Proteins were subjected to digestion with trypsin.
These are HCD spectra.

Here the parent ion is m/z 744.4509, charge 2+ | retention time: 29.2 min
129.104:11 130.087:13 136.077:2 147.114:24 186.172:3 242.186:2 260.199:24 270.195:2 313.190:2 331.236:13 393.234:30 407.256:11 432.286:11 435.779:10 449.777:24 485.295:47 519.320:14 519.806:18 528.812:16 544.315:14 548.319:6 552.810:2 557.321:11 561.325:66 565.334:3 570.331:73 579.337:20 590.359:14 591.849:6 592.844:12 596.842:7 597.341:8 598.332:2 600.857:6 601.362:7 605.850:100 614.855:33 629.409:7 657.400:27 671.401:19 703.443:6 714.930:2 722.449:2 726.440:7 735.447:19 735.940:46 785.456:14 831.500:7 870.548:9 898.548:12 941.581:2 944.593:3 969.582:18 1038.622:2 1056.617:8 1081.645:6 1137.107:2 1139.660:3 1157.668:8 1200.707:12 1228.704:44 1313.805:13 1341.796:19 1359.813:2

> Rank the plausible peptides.
RLHHIQIASTAIK
Estimated confidence: 99%

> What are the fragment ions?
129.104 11 y1-H2O
130.087 13 y1-NH3
136.077 2 ?
147.114 24 y1
186.172 3 ?
242.186 2 y2-H2O
260.199 24 y2
270.195 2 b2
313.190 2 int(QIA)
331.236 13 y3
393.234 30 b6²⁺
407.256 11 b3
432.286 11 y4
435.779 10 ?
449.777 24 b7²⁺
485.295 47 b8²⁺
519.320 14 y5
519.806 18 b9-H2O²⁺
528.812 16 b9²⁺
544.315 14 b4
548.319 6 ?
552.810 2 ?
557.321 11 ?
561.325 66 ?
565.334 3 ?
570.331 73 b10-H2O²⁺
579.337 20 b10²⁺
590.359 14 y6
591.849 6 ?
592.844 12 ?
596.842 7 ?
597.341 8 ?
598.332 2 ?
600.857 6 y11-H2O²⁺
601.362 7 y11-H2O²⁺ iso1
605.850 100 b11-H2O²⁺
614.855 33 b11²⁺
629.409 7 a5
657.400 27 b5
671.401 19 b12²⁺
703.443 6 y7
714.930 2 ?
722.449 2 ?
726.440 7 ?
735.447 19 parent-H2O²⁺
735.940 46 parent-NH3²⁺
785.456 14 b6
831.500 7 y8
870.548 9 a7
898.548 12 b7
941.581 2 ?
944.593 3 y9
969.582 18 b8
1038.622 2 ?
1056.617 8 b9
1081.645 6 y10
1137.107 2 ?
1139.660 3 b10-H2O
1157.668 8 b10
1200.707 12 y11-H2O
1228.704 44 b11
1313.805 13 ?
1341.796 19 b12
1359.813 2 ?

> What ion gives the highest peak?
The peak at m/z 605.850 is assigned to b11-H2O²⁺, which represents the first 11 residues (RLHHIQIASTA), charge 2+ after loss of water.